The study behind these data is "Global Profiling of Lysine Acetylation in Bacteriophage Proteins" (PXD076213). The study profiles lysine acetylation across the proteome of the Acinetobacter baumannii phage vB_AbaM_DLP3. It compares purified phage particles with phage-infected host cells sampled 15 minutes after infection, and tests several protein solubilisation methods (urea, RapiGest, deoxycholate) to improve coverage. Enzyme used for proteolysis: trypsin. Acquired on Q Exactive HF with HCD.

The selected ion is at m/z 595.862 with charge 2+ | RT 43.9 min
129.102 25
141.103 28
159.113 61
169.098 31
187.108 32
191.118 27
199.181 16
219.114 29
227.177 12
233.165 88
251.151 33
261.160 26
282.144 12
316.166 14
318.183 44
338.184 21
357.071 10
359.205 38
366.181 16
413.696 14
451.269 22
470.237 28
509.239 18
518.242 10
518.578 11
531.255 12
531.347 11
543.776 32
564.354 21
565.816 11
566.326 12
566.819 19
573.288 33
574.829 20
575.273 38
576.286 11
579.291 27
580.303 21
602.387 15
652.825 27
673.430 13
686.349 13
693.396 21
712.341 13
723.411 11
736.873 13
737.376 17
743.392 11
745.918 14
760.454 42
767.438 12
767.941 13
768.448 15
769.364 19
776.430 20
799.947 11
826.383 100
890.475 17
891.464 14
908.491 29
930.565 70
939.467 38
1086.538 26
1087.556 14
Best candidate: FLGLSAAGILTK
Assignment confidence: near certain, 99%
PTMs: none | Molecular formula: C56H95N13O15 | Monoisotopic mass: 1189.7071 Da | Share of listed intensity explained: 22% | Bond coverage: 6 of 11 | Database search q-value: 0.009 | Cleavage: one end was not made by the enzyme | Residues the ladder does not order: F1-L2, G8-K12
Ions assigned:
m/z 233.165: a2
m/z 930.565: y10
m/z 318.183: b3
m/z 760.454: y8
m/z 261.160: b2
m/z 129.102: y1-H2O
m/z 602.387: y6
m/z 673.430: y7
m/z 531.347: y5